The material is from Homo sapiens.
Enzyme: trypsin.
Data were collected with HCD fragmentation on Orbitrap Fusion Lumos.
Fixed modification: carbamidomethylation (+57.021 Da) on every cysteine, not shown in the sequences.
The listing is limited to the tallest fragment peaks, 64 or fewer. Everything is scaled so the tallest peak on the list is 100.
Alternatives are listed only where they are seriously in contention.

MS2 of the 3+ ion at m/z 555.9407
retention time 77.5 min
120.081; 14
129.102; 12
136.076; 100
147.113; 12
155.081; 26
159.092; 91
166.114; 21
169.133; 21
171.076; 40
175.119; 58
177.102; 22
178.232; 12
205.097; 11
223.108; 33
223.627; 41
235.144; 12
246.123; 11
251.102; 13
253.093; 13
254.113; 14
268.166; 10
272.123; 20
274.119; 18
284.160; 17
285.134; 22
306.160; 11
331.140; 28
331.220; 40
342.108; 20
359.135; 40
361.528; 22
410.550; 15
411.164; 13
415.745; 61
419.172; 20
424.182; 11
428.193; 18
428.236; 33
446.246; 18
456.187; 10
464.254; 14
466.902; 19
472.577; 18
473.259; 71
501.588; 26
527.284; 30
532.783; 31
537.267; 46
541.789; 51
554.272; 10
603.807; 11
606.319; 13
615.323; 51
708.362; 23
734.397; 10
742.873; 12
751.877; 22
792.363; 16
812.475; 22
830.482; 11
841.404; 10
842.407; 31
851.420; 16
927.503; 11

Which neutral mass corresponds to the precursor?
Evaluating 3 × (m/z − 1.00728) gives 1664.800 Da.

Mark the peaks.
120.081	imm F
136.076	imm Y
159.092	imm W
166.114	y2²⁺
175.119	y1
223.108	a2
223.627	y3²⁺
246.123	internal-SW-CO
251.102	b2
253.093	internal-HN(deam)
274.119	internal-SW
285.134	internal-FH
331.220	y2
410.550	y10³⁺
411.164	internal-HN(deam)GT
415.745	y7²⁺
419.172	b3-H2O
428.236	y3-H2O
446.246	y3
464.254	y8-H2O²⁺
472.577	y11³⁺
473.259	y8²⁺
501.588	y12³⁺
532.783	y9-H2O²⁺
541.789	y9²⁺
606.319	y10-H2O²⁺
615.323	y10²⁺
708.362	y11²⁺
742.873	y12-H2O²⁺
751.877	y12²⁺
812.475	y7-H2O
830.482	y7
927.503	y8-H2O

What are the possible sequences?
YSWFHN(deam)GTLLDRR [near certain, 99%]